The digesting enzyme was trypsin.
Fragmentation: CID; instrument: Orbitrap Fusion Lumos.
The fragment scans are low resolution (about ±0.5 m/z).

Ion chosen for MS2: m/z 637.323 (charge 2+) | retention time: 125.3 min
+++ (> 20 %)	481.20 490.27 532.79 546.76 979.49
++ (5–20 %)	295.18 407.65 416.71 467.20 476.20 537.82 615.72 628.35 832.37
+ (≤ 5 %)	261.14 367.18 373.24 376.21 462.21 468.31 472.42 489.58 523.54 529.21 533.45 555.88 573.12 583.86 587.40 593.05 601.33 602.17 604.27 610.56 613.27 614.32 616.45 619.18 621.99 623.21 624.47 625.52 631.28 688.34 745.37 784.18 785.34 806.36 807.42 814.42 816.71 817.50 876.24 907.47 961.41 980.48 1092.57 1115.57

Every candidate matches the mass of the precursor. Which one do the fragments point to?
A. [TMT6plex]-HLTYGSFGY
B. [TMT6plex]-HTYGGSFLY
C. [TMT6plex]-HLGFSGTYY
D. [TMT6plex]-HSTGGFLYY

Option B.

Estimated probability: 99%
Fragment ions:
* 295.18 = y2
* 373.24 = b5++
* 407.65 = b6-H2O++
* 416.71 = b6++
* 481.20 = b7-H2O++
* 490.27 = b7++
* 529.21 = y4
* 546.76 = b8++
* 613.27 = b3-H2O
* 614.32 = b3-NH3
* 628.35 = parent-H2O++
* 631.28 = b3
* 745.37 = b5
* 814.42 = b6-H2O
* 832.37 = b6
* 961.41 = b7-H2O
* 979.49 = b7
* 980.48 = b7 13C
* 1092.57 = b8